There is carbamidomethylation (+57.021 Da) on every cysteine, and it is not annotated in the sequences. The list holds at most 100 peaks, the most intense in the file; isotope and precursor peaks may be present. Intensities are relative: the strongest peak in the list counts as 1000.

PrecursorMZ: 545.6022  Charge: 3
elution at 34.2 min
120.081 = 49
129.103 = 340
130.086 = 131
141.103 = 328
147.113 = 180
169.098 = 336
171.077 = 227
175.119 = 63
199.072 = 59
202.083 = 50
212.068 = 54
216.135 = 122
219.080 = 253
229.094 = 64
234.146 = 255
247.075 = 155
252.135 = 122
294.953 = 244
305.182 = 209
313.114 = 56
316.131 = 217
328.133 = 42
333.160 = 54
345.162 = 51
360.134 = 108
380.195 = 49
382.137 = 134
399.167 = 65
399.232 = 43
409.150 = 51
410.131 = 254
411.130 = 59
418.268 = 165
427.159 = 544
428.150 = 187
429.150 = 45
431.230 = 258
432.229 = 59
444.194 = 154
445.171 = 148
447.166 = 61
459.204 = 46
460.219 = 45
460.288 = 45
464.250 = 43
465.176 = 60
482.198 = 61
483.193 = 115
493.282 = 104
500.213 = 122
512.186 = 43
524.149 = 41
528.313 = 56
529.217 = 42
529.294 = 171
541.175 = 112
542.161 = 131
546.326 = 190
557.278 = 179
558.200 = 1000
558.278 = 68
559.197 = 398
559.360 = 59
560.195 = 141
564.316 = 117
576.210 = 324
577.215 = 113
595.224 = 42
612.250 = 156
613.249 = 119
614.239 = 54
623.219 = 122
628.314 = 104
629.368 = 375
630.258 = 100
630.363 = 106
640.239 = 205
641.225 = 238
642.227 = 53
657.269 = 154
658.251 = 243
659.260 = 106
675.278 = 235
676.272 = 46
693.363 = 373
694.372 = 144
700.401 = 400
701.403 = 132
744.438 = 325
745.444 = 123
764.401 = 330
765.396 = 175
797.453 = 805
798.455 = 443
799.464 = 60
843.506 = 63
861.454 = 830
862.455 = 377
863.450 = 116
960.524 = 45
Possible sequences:
#1 ESNNMVVPAM[Oxidation]QLASK [very strong]
Formula: C67H115N19O24S2
Error: +2.7 ppm
Cleavages seen: 10 of 14
From protein: MAU2 chromatid cohesion factor homolog (MAU2, Q9Y6X3)
Protein positions: 517-531
Species: Homo sapiens
Assignments: y1-18 129.10, y1-17 130.09, internal PA-28 141.10, y1 147.11, internal PA 169.10, b2-18 199.07, internal SN 202.08, y2-18 216.14, internal AM[Oxidation] 219.08, internal NN 229.09, y2 234.15, y3 305.18, b3-18 313.11, internal PAM[Oxidation] 316.13, internal NMV 345.16, internal NNM 360.13, y8-64(2+) 399.23, y4 418.27, b4-18 427.16, y8(2+) 431.23, internal PAM[Oxidation]Q 444.19, b4 445.17, internal SNNM 447.17, internal NNMV 459.20, y5-18 528.31, y5-17 529.29, internal PAM[Oxidation]QL 557.28, b5-18 558.20, internal PAM[Oxidation]QL iso1 558.28, b5 576.21, b5 iso1 577.22, internal PAM[Oxidation]QLA 628.31, y6-64 629.37, b6-18 657.27, b6-17 658.25, b6-17 iso1 659.26, b6 675.28, y6 693.36, y6 iso1 694.37, y7-64 700.40, y7-64 iso1 701.40, y7 764.40, y8-64 797.45, y8-64 iso1 798.46, y8-64 iso2 799.46, y8 861.45, y8 iso1 862.46, y9 960.52

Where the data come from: Biological source: Homo sapiens. Cleavage enzyme: trypsin. Fragmentation: HCD.